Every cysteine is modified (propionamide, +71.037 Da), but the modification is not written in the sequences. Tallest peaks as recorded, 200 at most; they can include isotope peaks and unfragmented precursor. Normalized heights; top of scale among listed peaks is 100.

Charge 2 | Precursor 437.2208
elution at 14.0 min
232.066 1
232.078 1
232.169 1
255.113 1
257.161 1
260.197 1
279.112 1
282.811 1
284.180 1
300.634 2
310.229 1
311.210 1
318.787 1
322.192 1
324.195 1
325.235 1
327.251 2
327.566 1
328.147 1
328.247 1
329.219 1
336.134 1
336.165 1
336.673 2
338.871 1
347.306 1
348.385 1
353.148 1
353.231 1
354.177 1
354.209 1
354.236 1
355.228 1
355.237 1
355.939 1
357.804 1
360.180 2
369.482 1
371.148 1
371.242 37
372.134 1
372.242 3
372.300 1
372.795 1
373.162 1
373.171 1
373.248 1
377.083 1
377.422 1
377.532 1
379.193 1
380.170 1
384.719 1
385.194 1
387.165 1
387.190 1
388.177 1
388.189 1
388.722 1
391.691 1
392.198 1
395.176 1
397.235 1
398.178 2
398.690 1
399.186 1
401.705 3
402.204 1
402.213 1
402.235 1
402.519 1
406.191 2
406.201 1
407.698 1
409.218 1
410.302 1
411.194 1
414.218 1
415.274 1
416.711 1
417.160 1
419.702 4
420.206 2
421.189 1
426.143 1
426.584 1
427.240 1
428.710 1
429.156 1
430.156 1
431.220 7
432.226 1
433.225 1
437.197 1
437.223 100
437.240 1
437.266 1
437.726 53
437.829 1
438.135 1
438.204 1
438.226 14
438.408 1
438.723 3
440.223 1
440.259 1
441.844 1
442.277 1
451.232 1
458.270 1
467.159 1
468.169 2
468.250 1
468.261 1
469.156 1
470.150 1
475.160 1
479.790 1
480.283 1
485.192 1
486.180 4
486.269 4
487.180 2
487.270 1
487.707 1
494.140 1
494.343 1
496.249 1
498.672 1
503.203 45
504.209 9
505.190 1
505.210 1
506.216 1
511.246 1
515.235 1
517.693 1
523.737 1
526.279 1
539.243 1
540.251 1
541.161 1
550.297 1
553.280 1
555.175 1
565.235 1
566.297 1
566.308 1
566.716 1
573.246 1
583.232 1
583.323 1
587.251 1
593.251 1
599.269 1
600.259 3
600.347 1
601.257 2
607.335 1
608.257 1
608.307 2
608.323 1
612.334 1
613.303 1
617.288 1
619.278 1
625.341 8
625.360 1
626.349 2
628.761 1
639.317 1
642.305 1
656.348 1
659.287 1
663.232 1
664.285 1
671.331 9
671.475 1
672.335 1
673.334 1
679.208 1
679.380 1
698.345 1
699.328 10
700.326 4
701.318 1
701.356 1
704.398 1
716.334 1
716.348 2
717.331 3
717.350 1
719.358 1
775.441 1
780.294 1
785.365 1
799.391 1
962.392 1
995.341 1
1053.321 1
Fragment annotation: 232.078 = b2 | 257.161 = y2-NH3 | 300.634 = b5++ | 353.231 = y3-H2O | 354.236 = y3-H2O isotope | 360.180 = a3 | 371.148 = b3-NH3 | 371.242 = y3 | 372.242 = y3 isotope | 388.177 = b3 | 428.710 = prec-NH3++ | 437.223 = prec++ | 437.726 = prec++ isotope | 468.261 = y4-H2O | 485.192 = b4-H2O | 486.180 = b4-NH3 | 486.269 = y4 | 487.180 = b4-NH3 isotope | 487.270 = y4 isotope | 503.203 = b4 | 504.209 = b4 isotope | 505.210 = b4 2nd isotope | 506.216 = b4 3rd isotope | 583.232 = b5-NH3 | 600.259 = b5 | 601.257 = b5 isotope | 625.341 = y5-NH3 | 626.349 = y5-NH3 isotope | 671.331 = a6 | 672.335 = a6 isotope | 699.328 = b6 | 700.326 = b6 isotope | 799.391 = y6-NH3
Interpretation: GCRDPVR (0.90)
Intensity explained: 66%
Neutral mass: 872.427 Da
Order not shown by the fragments: G1-C2

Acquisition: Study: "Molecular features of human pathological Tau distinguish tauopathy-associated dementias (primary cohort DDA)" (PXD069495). The sample was obtained from Homo sapiens. Recorded for this sample: material: cerebral cortex; clinical group: Alzheimer disease; extract: sarkosyl-insoluble fraction. Digested with trypsin. Source instrument: timsTOF Pro.